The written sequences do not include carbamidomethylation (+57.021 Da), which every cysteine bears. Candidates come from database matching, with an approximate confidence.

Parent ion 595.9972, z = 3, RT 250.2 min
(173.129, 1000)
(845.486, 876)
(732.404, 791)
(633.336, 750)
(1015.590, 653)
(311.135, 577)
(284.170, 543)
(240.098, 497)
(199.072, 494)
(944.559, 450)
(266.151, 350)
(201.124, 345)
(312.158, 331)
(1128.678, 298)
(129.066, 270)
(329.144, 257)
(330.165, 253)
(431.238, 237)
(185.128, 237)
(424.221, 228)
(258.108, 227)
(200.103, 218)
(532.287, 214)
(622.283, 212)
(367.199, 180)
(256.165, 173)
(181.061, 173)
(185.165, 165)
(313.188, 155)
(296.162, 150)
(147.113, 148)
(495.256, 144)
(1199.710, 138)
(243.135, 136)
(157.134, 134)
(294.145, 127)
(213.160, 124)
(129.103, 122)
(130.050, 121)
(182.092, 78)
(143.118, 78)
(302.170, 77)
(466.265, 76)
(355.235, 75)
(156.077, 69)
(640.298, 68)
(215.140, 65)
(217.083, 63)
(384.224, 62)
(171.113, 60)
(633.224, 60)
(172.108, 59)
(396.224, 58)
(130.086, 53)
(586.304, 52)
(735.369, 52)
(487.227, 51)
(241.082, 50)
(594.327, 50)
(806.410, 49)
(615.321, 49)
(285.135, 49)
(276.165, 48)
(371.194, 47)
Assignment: [Acetyl]-SSLEQALAVLVTTFHK - 0.99
Modifications: acetylation on the N-terminus; Formula: C81H132N20O25; Bond coverage: 14 of 15; Source protein: Protein S100-A2 (S100A2, P29034); Position in protein: 4-19; Residues the ladder does not order: E4-Q5
Explained peaks:
mz,ion
147.113,y1+
284.170,y2+
431.238,y3+
532.287,y4+
633.336,y5+
732.404,y6+
845.486,y7+
944.559,y8+
1015.590,y9+
1128.678,y10+
1199.710,y11+
130.050,b1+
217.083,b2+
330.165,b3+
129.103,y1-H2O+
130.086,y1-NH3+
615.321,y5-H2O+
199.072,b2-H2O+
312.158,b3-H2O+
640.298,b6-H2O+
302.170,a3+
143.118,internal AV-CO
157.134,internal AL-CO
171.113,internal AV
172.108,internal QA-CO
173.129,internal SL-CO
185.128,internal AL
185.165,internal VL-CO
200.103,internal QA
201.124,internal SL
213.160,internal VL
215.140,internal LE-CO
240.098,internal EQ-H2O
243.135,internal LE
256.165,internal ALA
258.108,internal EQ
285.135,internal FH
311.135,internal EQA-H2O
313.188,internal QAL
329.144,internal EQA
355.235,internal ALAV
371.194,internal LEQ
384.224,internal QALA
487.227,internal TTFH

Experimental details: organism=Homo sapiens. Recorded for this sample: material: cell line; strain: OVKATE. Ion dissociation was performed by HCD.